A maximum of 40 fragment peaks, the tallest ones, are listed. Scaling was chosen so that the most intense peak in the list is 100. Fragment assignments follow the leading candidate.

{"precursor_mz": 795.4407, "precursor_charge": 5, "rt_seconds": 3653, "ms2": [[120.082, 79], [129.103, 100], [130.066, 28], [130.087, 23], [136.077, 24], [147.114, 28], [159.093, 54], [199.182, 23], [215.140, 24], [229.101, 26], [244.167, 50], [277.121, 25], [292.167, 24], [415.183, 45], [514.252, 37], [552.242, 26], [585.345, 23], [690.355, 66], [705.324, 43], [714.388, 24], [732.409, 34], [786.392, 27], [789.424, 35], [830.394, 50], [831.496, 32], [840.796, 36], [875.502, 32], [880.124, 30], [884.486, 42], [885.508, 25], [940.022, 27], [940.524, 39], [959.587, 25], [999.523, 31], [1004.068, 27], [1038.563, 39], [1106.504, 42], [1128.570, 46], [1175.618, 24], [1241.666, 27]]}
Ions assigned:
147.114  y1 +K
585.345  y4 +FYK
714.388  y5 +E
884.486  y7 +GI
999.523  y8 +D
1128.570  y9 +E
732.409  b6
940.022  b16^2+
1004.068  b17^2+ +K
840.796  b21^3+
129.103  y1-H2O
130.087  y1-NH3
514.252  internal PMWV
120.082  imm(F)
136.077  imm(Y)
159.093  imm(W)
940.524  b16^2+ iso1
Candidate: IREGYLVKKGSVFNTWKPMWVVLLEDGIEFYKK
Posterior probability: 90%
Modified residues: none
Chemical formula: C190H290N44O47S
Monoisotopic mass: 3972.1376 Da
Precursor error: +7.4 ppm
Share of listed intensity explained: 47%
Protein match: Pleckstrin (PLEK, P08567)
Position in protein: 6-38
Species: Homo sapiens
Order not fixed by the main ion series: I1-L6, V7-W16, P18-V21, V22-L24, G27-I28, F30-K32
Likely co-fragmented peptide: ADEVHYFLQAATPK/2 at m/z 795.40, with y2 244.167, b4 415.183, b5 552.242, y8 875.502, y9 1038.563

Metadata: The sample material stems from Homo sapiens. Proteins were proteolysed with trypsin. Peptides were fragmented with HCD.